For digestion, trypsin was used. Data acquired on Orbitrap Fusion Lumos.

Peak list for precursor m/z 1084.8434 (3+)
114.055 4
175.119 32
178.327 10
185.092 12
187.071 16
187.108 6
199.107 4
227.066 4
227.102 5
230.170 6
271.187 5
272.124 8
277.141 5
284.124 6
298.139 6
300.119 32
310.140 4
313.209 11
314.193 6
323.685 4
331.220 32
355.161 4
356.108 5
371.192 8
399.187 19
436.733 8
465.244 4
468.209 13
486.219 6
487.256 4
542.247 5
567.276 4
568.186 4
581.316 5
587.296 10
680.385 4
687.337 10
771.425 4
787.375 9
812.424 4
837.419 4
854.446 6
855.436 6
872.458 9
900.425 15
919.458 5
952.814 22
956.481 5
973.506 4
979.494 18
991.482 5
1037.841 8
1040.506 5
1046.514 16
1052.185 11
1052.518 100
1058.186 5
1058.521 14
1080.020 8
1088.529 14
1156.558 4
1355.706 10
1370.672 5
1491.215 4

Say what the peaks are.
175.12 is y1 +R | 331.22 is y2 +R | 323.69 is y5++ +TVD | 872.46 is y7 +PE | 436.73 is y7++ | 973.51 is y8 +T | 487.26 is y8++ | 687.34 is y12++ | 787.38 is y14++ +AE | 900.43 is y16++ +PE | 114.06 is b1 +(ac)-A | 185.09 is b2 +A | 300.12 is b3 +D | 399.19 is b4 +V | 486.22 is b5 +S | 979.49 is b9 | 313.21 is y2-H2O | 314.19 is y2-NH3 | 854.45 is y7-H2O | 855.44 is y7-NH3 | 956.48 is y8-NH3 | 1088.53 is y20-H3PO4++ | 468.21 is b5-H2O | 567.28 is b6-H2O | 1355.71 is b13-H3PO4 | 991.48 is b19-H3PO4++ | 272.12 is a3 | 371.19 is a4 | 1052.19 is p-H3PO4+++ | 187.07 is internal AD | 187.11 is internal VS | 199.11 is internal TP | 227.10 is internal PE | 298.14 is internal PEA | 542.25 is internal PETVD

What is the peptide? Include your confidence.
  (ac)-AADVSVTHRPPLS(ph)PEAEAEAETPETVDRR [confident]

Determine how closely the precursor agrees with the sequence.
A theoretical m/z of 1084.8438 puts the error at -0.4 ppm.

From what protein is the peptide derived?
Ribonucleoprotein PTB-binding 1 (Raver1, Q9CW46), residues 2 to 30.